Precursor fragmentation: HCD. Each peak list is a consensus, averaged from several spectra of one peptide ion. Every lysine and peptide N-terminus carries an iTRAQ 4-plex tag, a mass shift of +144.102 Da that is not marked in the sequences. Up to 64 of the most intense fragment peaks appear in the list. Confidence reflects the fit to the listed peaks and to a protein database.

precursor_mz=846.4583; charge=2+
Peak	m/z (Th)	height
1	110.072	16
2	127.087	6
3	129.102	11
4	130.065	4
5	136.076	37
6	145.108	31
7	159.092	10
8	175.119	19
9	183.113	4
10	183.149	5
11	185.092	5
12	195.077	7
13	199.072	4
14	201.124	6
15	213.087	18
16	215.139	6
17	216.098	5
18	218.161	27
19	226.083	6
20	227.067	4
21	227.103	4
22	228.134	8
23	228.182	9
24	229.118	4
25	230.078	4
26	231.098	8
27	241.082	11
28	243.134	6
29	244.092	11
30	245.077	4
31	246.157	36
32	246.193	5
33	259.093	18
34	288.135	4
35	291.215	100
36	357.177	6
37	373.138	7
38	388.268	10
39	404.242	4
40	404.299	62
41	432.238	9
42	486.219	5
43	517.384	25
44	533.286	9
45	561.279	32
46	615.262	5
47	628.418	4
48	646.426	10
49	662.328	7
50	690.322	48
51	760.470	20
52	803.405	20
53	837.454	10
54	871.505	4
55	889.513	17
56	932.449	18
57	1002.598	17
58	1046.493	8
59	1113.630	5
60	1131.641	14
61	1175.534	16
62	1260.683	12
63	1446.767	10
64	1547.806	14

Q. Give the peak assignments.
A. y1 +K (291.215) | y2 +L (404.299) | y3 +I (517.384) | y4 +E (646.426) | y5 +N (760.470) | y6 +E (889.513) | y7 +L (1002.598) | y8 +E (1131.641) | y9 +E (1260.683) | y10 +W (1446.767) | b1 +T (246.157) | b2 +W (432.238) | b3 +E (561.279) | b4 +E (690.322) | b5 +L (803.405) | b6 +E (932.449) | b7 +N (1046.493) | b8 +E (1175.534) | y4-18 (628.418) | y6-18 (871.505) | y8-18 (1113.630) | a1 (218.161) | a2 (404.242) | a3 (533.286) | a4 (662.328) | precursor-18(2+) (837.454) | internal EL-28 (215.139) | internal EN-28 (216.098) | internal EN-18 (226.083) | internal EE-28 (231.098) | internal EE-18 (241.082) | internal EL (243.134) | internal EN (244.092) | internal EE (259.093) | internal LEN (357.177) | internal ENE (373.138) | internal ELEN (486.219) | W immonium (159.092) | tag ion (145.108)

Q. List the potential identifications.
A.
  TWEELENEILK	0.99

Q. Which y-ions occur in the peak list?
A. y1, y2, y3, y4, y5, y6, y7, y8, y9 and y10.

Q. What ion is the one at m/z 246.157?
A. The peak at m/z 246.157 is assigned to b1, which represents the first residue (T), charge 1+.

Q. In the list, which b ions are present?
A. b1, b2, b3, b4, b5, b6, b7 and b8.